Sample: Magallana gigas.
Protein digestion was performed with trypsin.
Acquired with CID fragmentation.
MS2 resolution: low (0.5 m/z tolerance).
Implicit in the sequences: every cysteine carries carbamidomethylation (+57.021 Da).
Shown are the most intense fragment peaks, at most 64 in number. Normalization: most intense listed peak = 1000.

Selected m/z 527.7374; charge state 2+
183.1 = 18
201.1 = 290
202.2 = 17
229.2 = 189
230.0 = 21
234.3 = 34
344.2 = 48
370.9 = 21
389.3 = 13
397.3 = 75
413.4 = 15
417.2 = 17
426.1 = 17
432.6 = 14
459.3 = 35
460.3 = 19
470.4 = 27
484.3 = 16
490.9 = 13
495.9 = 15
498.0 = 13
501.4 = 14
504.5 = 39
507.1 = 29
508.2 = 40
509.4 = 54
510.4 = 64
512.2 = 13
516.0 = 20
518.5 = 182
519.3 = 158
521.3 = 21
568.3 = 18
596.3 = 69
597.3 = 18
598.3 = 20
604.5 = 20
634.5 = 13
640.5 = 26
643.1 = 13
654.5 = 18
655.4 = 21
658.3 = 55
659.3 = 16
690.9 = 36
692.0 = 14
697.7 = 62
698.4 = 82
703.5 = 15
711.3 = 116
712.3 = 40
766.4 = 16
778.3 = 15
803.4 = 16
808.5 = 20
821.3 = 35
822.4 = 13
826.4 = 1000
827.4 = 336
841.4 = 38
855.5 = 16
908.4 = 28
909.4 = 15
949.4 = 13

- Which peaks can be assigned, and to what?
  201.1 is a2, 229.2 is b2, 234.3 is y2, 344.2 is b3, 397.3 is y3, 459.3 is b4, 470.4 is y8^2+, 508.2 is y4-17, 518.5 is precursor-18^2+, 596.3 is y5, 597.3 is y5 iso1, 658.3 is b6, 659.3 is b6 iso1, 711.3 is y6, 712.3 is y6 iso1, 821.3 is b7, 822.4 is b7 iso1, 826.4 is y7, 827.4 is y7 iso1, 908.4 is b8, 909.4 is b8 iso1

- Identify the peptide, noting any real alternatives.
  DIDDAQYSK
Certainty: almost certain, 99%